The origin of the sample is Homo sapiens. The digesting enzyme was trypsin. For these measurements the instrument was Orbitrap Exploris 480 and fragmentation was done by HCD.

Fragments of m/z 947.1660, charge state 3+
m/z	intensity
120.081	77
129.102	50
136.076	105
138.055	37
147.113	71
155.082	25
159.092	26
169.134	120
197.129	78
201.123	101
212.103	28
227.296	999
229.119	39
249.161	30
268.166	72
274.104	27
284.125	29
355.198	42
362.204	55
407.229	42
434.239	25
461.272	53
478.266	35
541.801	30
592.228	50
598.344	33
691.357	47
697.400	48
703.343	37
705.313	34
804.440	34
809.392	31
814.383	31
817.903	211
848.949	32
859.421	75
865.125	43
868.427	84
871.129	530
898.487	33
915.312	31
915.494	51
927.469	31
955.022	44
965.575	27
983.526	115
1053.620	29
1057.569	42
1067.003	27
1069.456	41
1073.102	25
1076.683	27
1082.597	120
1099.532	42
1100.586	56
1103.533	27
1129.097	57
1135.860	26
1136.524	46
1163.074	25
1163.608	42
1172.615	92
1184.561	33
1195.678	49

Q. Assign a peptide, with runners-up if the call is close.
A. EVPVASGSGFIVSEDGLIVTNAHVVTNK
Conf.: very strong, 99%
Next best: none found

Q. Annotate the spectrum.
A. 120.081 -> immonium F, 129.102 -> y_1-H2O, 147.113 -> y_1, 201.123 -> a_2, 229.119 -> b_2, 268.166 -> internal PVA, 355.198 -> internal PVAS, 362.204 -> y_3, 407.229 -> b_4-H2O, 461.272 -> y_4, 478.266 -> b_5-H2O, 541.801 -> y_10^2, 598.344 -> y_11^2, 697.400 -> y_6, 848.949 -> y_16^2, 871.129 -> y_26^3, 898.487 -> y_17^2, 955.022 -> y_18^2, 983.526 -> y_9, 1082.597 -> y_10, 1100.586 -> y_21^2, 1129.097 -> y_22^2, 1163.608 -> y_23-H2O^2, 1172.615 -> y_23^2, 1195.678 -> y_11